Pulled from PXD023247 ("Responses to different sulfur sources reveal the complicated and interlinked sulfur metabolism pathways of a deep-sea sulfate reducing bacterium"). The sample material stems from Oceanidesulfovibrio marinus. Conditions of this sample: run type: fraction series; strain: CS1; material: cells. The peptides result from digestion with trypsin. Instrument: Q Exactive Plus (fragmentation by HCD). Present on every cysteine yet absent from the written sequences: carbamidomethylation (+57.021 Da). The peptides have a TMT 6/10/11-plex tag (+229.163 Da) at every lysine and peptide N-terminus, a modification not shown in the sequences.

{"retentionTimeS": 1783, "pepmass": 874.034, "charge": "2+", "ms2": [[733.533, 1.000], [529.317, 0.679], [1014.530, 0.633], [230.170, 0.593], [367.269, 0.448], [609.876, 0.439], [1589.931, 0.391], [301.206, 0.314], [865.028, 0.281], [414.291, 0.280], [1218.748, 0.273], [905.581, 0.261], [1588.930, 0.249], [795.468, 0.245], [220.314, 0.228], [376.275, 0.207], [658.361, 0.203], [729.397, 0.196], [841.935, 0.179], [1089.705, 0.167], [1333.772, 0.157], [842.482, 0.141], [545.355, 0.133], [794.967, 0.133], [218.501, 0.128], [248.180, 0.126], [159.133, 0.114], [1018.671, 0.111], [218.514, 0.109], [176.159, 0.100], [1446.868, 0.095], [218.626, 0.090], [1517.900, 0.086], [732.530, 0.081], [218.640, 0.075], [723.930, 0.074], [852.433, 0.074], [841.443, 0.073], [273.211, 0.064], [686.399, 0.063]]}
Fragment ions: y1 +K 376.275; y2 +K 733.533; y4 +GD 905.581; y5 +L 1018.671; y6 +A 1089.705; y6 2+ 545.355; y7 +E 1218.748; y7 2+ 609.876; y8 +D 1333.772; y9 +I 1446.868; y9 2+ 723.930; b1 +A 301.206; b2 +I 414.291; b3 +D 529.317; b4 +E 658.361; b5 +A 729.397; b6 +L 842.482; b8 +GD 1014.530; b9 2+ +K 686.399; a1 273.211; precursor-H2O 2+ 865.028; tag ion 230.170
Rank 1: AIDEALGDKK
Confidence: confident, 99%
Lower-ranked matches: none in contention
PTMs: only the fixed ones | Molecular formula: C69[13C]12H138N15[15N]3O23 | Theoretical neutral mass: 1746.0496 Da | Share of listed intensity explained: 68% | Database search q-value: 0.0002 | Source protein: Imidazoleglycerol-phosphate dehydratase (hisB, A0A6P1ZGS3) | Species: Oceanidesulfovibrio marinus